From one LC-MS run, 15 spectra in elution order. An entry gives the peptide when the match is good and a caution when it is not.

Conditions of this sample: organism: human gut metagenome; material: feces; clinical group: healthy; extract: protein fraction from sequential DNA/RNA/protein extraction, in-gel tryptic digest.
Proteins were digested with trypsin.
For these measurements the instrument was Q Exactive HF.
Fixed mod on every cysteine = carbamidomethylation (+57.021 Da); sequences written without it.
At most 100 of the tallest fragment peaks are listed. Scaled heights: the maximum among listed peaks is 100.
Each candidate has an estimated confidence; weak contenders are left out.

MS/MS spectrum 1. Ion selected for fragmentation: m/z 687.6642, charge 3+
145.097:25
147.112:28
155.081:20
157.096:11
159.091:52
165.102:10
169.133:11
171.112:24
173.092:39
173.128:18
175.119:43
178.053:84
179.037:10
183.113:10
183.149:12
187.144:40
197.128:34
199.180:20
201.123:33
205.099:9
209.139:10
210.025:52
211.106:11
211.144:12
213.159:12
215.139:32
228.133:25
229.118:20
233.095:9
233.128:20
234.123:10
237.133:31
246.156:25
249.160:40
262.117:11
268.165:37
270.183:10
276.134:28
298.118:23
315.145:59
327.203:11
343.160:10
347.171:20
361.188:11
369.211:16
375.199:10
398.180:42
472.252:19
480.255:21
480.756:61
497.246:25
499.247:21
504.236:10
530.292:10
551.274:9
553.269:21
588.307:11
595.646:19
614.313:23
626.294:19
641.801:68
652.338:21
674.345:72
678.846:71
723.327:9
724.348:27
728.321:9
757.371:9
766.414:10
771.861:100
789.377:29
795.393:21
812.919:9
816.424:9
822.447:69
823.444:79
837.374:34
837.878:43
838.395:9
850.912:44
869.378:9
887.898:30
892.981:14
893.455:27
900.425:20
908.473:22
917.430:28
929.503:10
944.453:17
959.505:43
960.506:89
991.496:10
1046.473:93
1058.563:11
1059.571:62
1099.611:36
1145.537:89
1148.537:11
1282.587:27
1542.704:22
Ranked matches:
* ATITMPYHVEQDGLEEAR isolated at M+1 [secure]
Modified residues: none
Theoretical neutral mass: 2058.9681 Da
Share of listed intensity explained: 34%
Annotation:
- a2, 145.097
- b2-H2O, 155.081
- b2, 173.092
- y1, 175.119
- y2, 246.156
- b3-H2O, 268.165
- b4-H2O, 369.211
- y3, 375.199
- int PYH, 398.180
- int PYHV, 497.246
- y4, 504.236
- int PYHVE, 626.294
- y11^2, 641.801
- y6, 674.345
- y12^2, 723.327
- y13^2, 771.861
- y7, 789.377
- y14^2, 837.374
- y14^2+i, 837.878
- y15^2, 887.898
- y8, 917.430
- y16^2, 944.453
- y9, 1046.473
- y10, 1145.537
- y11, 1282.587
- y13, 1542.704

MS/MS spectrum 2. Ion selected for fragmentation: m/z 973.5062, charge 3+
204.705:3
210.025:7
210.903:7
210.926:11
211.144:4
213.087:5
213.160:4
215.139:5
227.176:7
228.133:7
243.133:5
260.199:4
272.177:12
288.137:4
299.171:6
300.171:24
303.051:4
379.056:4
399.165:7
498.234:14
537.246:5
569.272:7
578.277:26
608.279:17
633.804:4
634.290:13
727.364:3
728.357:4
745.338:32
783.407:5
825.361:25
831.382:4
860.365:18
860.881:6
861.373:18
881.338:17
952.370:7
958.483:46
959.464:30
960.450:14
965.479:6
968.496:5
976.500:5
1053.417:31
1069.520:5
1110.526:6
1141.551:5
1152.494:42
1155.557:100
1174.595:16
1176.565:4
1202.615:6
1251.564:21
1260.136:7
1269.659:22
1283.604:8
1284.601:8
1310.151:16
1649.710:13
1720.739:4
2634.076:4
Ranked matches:
* LWTNGPIADKLQQGLQPVVDHATCSR[Methyl] [uncertain]
Annotation:
- a2, 272.177
- int QGL, 299.171
- b2, 300.171
- b4-NH3, 498.234
- y4, 537.246
- y10-H2O^2, 569.272
- y10^2, 578.277
- y5, 608.279
- y11-NH3^2, 633.804
- y13^2, 727.364
- y6, 745.338
- y7, 860.365
- y7+i, 861.373
- b9, 968.496
- y10, 1155.557
- y22^2, 1202.615
- y11, 1283.604
- y11+i, 1284.601
- y24^2, 1310.151

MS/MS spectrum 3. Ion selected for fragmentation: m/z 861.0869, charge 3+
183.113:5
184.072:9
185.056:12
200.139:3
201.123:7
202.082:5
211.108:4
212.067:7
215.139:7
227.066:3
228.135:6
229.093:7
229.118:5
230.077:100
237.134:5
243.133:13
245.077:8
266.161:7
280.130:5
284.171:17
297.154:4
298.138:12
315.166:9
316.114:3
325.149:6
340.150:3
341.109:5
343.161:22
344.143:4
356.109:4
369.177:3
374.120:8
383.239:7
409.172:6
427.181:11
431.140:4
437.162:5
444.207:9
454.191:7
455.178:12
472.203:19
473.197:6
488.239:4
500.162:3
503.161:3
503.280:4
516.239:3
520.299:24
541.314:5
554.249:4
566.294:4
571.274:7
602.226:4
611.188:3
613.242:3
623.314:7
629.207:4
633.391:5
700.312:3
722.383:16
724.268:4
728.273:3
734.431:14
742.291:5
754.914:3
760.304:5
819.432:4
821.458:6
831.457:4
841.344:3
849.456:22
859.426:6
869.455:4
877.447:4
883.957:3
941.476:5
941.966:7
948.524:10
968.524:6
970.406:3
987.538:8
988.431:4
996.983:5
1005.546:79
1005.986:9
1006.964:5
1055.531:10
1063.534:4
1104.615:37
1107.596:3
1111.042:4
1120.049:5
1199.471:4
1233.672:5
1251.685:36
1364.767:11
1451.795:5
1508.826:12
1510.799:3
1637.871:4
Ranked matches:
* NN[Deamidated]LEVEDEEGSLFVGVDTIHVHK [probable]
* N[Deamidated]NLEVEDEEGSLFVGVDTIHVHK [outside chance]
Modified residues: deamidation on N2
Theoretical neutral mass: 2580.2344 Da
Share of listed intensity explained: 73%
Annotation (first sequence):
- int SL-H2O, 183.113
- int SL, 201.123
- a2, 202.082
- b2-H2O, 212.067
- int TI, 215.139
- int ED-H2O, 227.066
- int N[Deamidated]L, 229.118
- b2, 230.077
- int HV, 237.134
- int LE, 243.133
- int ED, 245.077
- y2-H2O, 266.161
- y2, 284.171
- a3, 315.166
- int EEG, 316.114
- b3-H2O, 325.149
- b3, 343.161
- int VED, 344.143
- int EDE-H2O, 356.109
- int EDE, 374.120
- y3, 383.239
- int DEEG, 431.140
- a4, 444.207
- b4-H2O, 454.191
- b4-NH3, 455.178
- b4, 472.203
- int EDEE, 503.161
- y9^2, 503.280
- y4, 520.299
- b5-NH3, 554.249
- b5, 571.274
- b6, 700.312
- y6, 734.431
- y14^2, 754.914
- y15^2, 819.432
- y7, 849.456
- y16^2, 883.957
- y17^2, 941.476
- y8, 948.524
- y9-H2O, 987.538
- y18-H2O^2, 996.983
- y9, 1005.546
- y18^2, 1005.986
- y19^2, 1055.531
- y10, 1104.615
- y20-H2O^2, 1111.042
- y20^2, 1120.049
- b11-H2O, 1199.471
- y11-H2O, 1233.672
- y11, 1251.685
- y12, 1364.767
- y13, 1451.795
- y14, 1508.826
- y15, 1637.871

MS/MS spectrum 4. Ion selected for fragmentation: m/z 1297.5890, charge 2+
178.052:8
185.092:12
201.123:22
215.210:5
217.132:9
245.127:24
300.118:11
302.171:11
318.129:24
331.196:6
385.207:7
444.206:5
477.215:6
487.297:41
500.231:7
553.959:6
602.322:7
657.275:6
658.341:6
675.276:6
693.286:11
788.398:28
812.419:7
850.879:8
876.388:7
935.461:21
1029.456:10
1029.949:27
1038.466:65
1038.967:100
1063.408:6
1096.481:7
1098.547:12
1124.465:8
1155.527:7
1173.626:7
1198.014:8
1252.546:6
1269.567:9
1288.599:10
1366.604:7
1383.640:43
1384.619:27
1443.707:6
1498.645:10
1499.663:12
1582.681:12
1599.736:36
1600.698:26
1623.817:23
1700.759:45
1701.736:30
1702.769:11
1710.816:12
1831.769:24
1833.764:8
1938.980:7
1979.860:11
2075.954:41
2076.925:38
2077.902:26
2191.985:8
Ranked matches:
* SITTDPFMTTDNGNYFWDRPSK isolated at M+1 [favoured]
* SITTDPFMTTDN[Deamidated]GNYFWDRPSK [outside chance]
* SITTDPFMTTDNGN[Deamidated]YFWDRPSK [outside chance]
Annotation (first sequence):
- int PS, 185.092
- b2, 201.123
- int PF-CO, 217.132
- int PF, 245.127
- int TTD-H2O, 300.118
- b3, 302.171
- int TTD, 318.129
- y3, 331.196
- b4-H2O, 385.207
- int PFMT, 477.215
- y4, 487.297
- b5-H2O, 500.231
- y5, 602.322
- int PFMTTD, 693.286
- y6, 788.398
- y14^2, 850.879
- y7, 935.461
- y17-H2O^2, 1029.456
- y17-NH3^2, 1029.949
- y17^2, 1038.466
- y17^2+i, 1038.967
- y8, 1098.547
- y11-NH3, 1366.604
- y11, 1383.640
- y12, 1498.645
- y13-NH3, 1582.681
- y13, 1599.736
- y14, 1700.759
- y17, 2075.954

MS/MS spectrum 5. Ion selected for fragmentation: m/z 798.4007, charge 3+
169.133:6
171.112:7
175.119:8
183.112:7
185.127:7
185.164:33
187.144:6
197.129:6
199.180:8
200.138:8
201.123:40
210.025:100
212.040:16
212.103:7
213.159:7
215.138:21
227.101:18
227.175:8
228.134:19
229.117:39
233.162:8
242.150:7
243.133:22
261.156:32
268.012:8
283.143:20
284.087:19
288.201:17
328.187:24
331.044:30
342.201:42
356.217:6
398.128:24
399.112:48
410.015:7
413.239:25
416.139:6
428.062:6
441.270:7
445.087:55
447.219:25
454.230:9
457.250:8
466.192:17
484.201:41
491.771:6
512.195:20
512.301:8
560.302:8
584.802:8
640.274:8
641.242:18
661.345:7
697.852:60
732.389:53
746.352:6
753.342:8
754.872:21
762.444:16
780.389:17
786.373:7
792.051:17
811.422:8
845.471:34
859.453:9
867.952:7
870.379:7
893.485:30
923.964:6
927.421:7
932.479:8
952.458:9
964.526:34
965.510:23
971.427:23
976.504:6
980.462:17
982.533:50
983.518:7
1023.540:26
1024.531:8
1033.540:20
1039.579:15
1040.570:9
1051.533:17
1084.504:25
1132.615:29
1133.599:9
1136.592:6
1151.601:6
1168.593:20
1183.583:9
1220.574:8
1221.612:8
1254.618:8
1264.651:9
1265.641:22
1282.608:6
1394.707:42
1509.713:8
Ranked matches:
* QGDDIEILNPEWHIATLGEGGK isolated at M+1 [secure]
Modified residues: none
Theoretical neutral mass: 2391.1707 Da
Share of listed intensity explained: 38%
Annotation:
- y3, 261.156
- b3-NH3, 284.087
- int IEI, 356.217
- b4-H2O, 398.128
- b4-NH3, 399.112
- b4, 416.139
- y5, 447.219
- int LNPE, 454.230
- y10^2, 491.771
- b5-NH3, 512.195
- y6, 560.302
- y11^2, 584.802
- b6-NH3, 641.242
- y7, 661.345
- y13^2, 697.852
- y8, 732.389
- y14-NH3^2, 746.352
- b7-H2O, 753.342
- y14^2, 754.872
- parent-H2O^3, 792.051
- y15^2, 811.422
- y9, 845.471
- y16-NH3^2, 859.453
- y16^2, 867.952
- y17-NH3^2, 923.964
- y17^2, 932.479
- y10-H2O, 964.526
- y10-NH3, 965.510
- b9-H2O, 980.462
- y10, 982.533
- y11-NH3, 1151.601
- y11, 1168.593
- y13, 1394.707

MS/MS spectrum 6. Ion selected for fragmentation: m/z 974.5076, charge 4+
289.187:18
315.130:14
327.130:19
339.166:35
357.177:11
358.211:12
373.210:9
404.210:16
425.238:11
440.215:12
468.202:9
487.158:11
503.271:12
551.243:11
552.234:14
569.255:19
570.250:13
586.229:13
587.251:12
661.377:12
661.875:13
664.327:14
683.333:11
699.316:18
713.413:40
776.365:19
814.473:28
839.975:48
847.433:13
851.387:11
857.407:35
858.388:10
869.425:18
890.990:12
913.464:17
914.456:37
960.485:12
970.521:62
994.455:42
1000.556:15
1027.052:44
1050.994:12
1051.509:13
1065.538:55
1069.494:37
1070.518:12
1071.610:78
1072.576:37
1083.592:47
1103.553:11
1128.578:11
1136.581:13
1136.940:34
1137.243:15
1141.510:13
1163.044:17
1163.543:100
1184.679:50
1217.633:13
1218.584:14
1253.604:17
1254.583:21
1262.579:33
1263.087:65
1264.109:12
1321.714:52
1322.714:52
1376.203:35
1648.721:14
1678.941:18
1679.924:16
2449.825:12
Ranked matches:
* ELNETLANEKPNCDVIICTPFIHLASVTPLVDAAK isolated at M+2 [probable]
* ELNETLAN[Deamidated]EKPNCDVIICTPFIHLASVTPLVDAAK isolated at M+1 [outside chance]
Modified residues: only the fixed ones
Theoretical neutral mass: 3891.9751 Da
Share of listed intensity explained: 50%
Annotation (first sequence):
- y3, 289.187
- int ANE, 315.130
- b3-H2O, 339.166
- b3, 357.177
- int PFI, 358.211
- y4, 404.210
- int PLVD, 425.238
- b4-H2O, 468.202
- int PNCD, 487.158
- y5, 503.271
- b5-H2O, 569.255
- b5-NH3, 570.250
- int PNCDV, 586.229
- y13^2, 661.377
- y13^2+i, 661.875
- b6-NH3, 683.333
- y7, 713.413
- y8, 814.473
- y16^2, 839.975
- y23^3, 847.433
- y33^4, 913.464
- y26^3, 960.485
- y18^2, 970.521
- y10, 1000.556
- y19^2, 1027.052
- y11, 1071.610
- y20^2, 1083.592
- y31^3, 1136.581
- y12, 1184.679
- y33^3, 1217.633
- y13, 1321.714
- y13+i, 1322.714
- y25^2, 1376.203
- y16, 1678.941

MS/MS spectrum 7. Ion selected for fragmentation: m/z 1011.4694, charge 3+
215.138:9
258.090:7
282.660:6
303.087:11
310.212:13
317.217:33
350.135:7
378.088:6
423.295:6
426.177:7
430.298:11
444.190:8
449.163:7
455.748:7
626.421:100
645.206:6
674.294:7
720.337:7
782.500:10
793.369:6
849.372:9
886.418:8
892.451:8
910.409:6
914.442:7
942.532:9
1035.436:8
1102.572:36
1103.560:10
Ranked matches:
* MVPCSVYLEGEYGESDICCGVPVILGK isolated at M+1 [probable]
Modified residues: only the fixed ones
Theoretical neutral mass: 3030.3847 Da
Share of listed intensity explained: 71%
Annotation:
- int PC, 258.090
- int PVI, 310.212
- y3, 317.217
- int GEY, 350.135
- int CCG, 378.088
- int PVIL, 423.295
- y4, 430.298
- int VPCS, 444.190
- y6, 626.421
- b6, 674.294
- int PCSVYL, 720.337
- y8, 782.500
- y15-H2O^2, 793.369
- y9, 942.532
- y10, 1102.572

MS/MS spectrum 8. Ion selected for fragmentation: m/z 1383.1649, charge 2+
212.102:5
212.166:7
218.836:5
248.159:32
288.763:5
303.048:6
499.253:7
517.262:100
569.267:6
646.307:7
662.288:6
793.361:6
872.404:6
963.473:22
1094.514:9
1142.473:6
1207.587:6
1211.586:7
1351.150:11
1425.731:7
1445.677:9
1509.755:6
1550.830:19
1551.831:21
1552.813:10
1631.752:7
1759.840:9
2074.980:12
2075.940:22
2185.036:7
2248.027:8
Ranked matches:
* TELM[Oxidation]QASLDQSVTHLMGLFEPGDTK isolated at M+1 [probable]
Modified residues: oxidation on M4
Theoretical neutral mass: 2763.3095 Da
Share of listed intensity explained: 59%
Annotation:
- y2, 248.159
- y5-H2O, 499.253
- y5, 517.262
- y6, 646.307
- y7, 793.361
- b8-H2O, 872.404
- y9, 963.473
- y10, 1094.514
- y11, 1207.587
- y13, 1445.677
- y16, 1759.840
- y19, 2074.980
- b20, 2248.027

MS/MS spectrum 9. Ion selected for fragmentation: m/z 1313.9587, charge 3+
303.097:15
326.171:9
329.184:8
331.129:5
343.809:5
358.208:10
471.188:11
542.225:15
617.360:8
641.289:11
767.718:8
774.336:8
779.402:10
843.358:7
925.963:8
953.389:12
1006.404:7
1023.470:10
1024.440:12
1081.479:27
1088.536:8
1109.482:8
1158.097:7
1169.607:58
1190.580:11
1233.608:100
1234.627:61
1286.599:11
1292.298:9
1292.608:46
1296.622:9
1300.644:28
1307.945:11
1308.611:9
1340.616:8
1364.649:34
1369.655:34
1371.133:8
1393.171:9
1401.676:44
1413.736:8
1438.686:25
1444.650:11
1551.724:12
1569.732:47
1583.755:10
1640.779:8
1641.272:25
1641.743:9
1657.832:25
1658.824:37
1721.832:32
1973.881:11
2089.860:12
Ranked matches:
* ELMDAVDSYIPNPDREEDKPFLMPIEDVM[Oxidation]TISGR isolated at M+1 [probable]
Modified residues: oxidation on M29
Theoretical neutral mass: 3937.8424 Da
Share of listed intensity explained: 47%
Annotation:
- int PFL, 358.208
- b4-H2O, 471.188
- b5-H2O, 542.225
- b6-H2O, 641.289
- b7, 774.336
- y7, 779.402
- b8-H2O, 843.358
- b9-H2O, 1006.404
- y9, 1023.470
- b9, 1024.440
- b19^2, 1109.482
- y11-CH4SO, 1169.607
- y11, 1233.608
- y12-CH4SO, 1300.644
- parent-NH3^3, 1307.945
- y12, 1364.649
- b24-H2O^2, 1393.171
- y24^2, 1401.676
- y13-CH4SO, 1413.736
- y28^2, 1640.779
- y28^2+i, 1641.272
- y15, 1721.832

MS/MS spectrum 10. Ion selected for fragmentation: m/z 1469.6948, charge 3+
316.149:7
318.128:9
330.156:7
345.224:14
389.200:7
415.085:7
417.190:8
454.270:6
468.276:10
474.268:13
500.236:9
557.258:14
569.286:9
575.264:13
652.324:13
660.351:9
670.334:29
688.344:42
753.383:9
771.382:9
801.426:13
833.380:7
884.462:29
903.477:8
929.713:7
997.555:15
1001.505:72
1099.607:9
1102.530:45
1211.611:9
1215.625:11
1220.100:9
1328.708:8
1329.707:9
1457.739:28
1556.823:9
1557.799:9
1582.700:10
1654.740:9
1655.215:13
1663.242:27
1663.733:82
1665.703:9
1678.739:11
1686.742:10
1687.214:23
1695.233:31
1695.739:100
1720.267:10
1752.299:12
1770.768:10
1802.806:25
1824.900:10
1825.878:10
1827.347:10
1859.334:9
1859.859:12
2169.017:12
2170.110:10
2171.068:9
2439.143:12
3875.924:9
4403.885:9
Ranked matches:
* TTDVTGIITLPEGTEM[Oxidation]CMPGDN[Deamidated]VMMHVELLTPVAMEEGLR isolated at M+2 [probable]
Modified residues: oxidation on M16 and deamidation on N22
Theoretical neutral mass: 4404.0377 Da
Share of listed intensity explained: 71%
Annotation:
- int TDV, 316.149
- b3, 318.128
- y3, 345.224
- a4, 389.200
- b4, 417.190
- y4, 474.268
- b5-H2O, 500.236
- b6-H2O, 557.258
- b6, 575.264
- a7, 660.351
- b7-H2O, 670.334
- b7, 688.344
- b8, 801.426
- b9-H2O, 884.462
- b10-H2O, 997.555
- y9, 1001.505
- y10, 1102.530
- y11, 1215.625
- y22^2, 1220.100
- y12, 1328.708
- y12+i, 1329.707
- y13, 1457.739
- y14, 1556.823
- y28^2, 1582.700
- y30-CH4SO^2, 1663.733
- y30-H2O^2, 1686.742
- y30-NH3^2, 1687.214
- y30^2, 1695.739
- y31^2, 1752.299
- y32^2, 1802.806
- y16, 1824.900
- b34-H2O^2, 1827.347
- y33^2, 1859.334
- y19, 2170.110
- y22, 2439.143

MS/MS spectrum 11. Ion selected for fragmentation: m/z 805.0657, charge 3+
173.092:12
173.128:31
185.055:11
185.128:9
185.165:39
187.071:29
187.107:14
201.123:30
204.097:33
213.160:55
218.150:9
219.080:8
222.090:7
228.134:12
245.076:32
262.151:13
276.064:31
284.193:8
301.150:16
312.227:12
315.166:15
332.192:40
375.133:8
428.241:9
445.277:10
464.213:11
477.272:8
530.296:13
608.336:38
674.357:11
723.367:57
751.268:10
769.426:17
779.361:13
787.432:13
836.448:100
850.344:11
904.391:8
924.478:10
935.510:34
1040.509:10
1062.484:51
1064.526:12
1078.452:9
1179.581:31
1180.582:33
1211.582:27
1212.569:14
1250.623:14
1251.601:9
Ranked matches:
* VIVAM[Oxidation]GSICDVADEVIDYLNAK isolated at M+2 [secure]
Modified residues: oxidation on M5
Theoretical neutral mass: 2410.1760 Da
Share of listed intensity explained: 70%
Annotation:
- a2, 185.165
- int AD, 187.071
- y2-NH3, 201.123
- b2, 213.160
- y2, 218.150
- int AM[Oxidation], 219.080
- int LN, 228.134
- int DE, 245.076
- int CD, 276.064
- b3, 312.227
- y3-NH3, 315.166
- y3, 332.192
- int CDV, 375.133
- y4, 445.277
- b5, 530.296
- y5, 608.336
- b7, 674.357
- y6, 723.367
- b8-H2O, 769.426
- b8, 787.432
- y7, 836.448
- y8, 935.510
- b10, 1062.484
- y10, 1179.581
- y10+i, 1180.582
- y11, 1250.623

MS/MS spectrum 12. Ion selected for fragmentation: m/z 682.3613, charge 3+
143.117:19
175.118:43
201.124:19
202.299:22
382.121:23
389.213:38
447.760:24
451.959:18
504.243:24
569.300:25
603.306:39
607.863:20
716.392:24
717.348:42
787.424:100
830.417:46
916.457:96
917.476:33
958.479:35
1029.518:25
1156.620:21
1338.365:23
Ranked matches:
* IPVEDYIQAVEALVDVDR isolated at M+1 [secure]
Modified residues: none
Theoretical neutral mass: 2043.0524 Da
Share of listed intensity explained: 72%
Annotation:
- y1, 175.118
- y3, 389.213
- y4, 504.243
- y5, 603.306
- y6, 716.392
- b6, 717.348
- y7, 787.424
- b7, 830.417
- y8, 916.457
- y16^2, 917.476
- b8, 958.479
- b9, 1029.518

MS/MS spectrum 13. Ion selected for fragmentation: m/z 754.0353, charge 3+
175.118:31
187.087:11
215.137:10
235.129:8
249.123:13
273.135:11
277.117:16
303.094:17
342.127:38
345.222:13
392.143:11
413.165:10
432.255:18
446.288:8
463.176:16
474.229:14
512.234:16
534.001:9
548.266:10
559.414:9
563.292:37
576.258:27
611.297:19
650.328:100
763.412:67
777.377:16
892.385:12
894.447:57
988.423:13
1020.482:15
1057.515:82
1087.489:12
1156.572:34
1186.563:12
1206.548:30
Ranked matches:
* FEDALP[Oxidation]EDAVVYMLSMSGIR isolated at M+1 [favoured]
* FEDALPEDAVVYM[Oxidation]LSMSGIR isolated at M+1 [outside chance]
Annotation (first sequence):
- y1, 175.118
- a2, 249.123
- b2, 277.117
- y3, 345.222
- b3, 392.143
- y4, 432.255
- b4, 463.176
- a5, 548.266
- y5, 563.292
- b5, 576.258
- y6, 650.328
- y7, 763.412
- y14-NH3^2, 777.377
- y8, 894.447
- y9, 1057.515
- y10, 1156.572

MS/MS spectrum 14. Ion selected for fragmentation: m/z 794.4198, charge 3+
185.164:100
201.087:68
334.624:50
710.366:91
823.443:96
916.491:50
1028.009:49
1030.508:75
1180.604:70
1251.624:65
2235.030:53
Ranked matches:
* VIIAM[Oxidation]GSINDVAEEVIDYLTAK isolated at M+1 [probable]
Modified residues: oxidation on M5
Theoretical neutral mass: 2379.2243 Da
Share of listed intensity explained: 71%
Annotation:
- a2, 185.164
- y6, 710.366
- y7, 823.443
- y19^2, 1028.009
- b10, 1030.508
- y10, 1180.604
- y11, 1251.624

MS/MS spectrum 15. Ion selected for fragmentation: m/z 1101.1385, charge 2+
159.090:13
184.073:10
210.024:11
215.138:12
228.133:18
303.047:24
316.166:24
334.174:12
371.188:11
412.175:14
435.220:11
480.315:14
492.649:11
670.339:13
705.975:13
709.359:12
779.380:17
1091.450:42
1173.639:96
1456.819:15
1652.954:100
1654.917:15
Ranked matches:
* FSVLTPVGLLPIAIAGFDIEK isolated at M+1 [probable]
Modified residues: none
Theoretical neutral mass: 2199.2555 Da
Share of listed intensity explained: 57%
Annotation:
- int LT, 215.138
- b3-H2O, 316.166
- b3, 334.174
- int PVGLL, 480.315
- y7, 779.380
- y11, 1173.639
- y14, 1456.819
- y16, 1652.954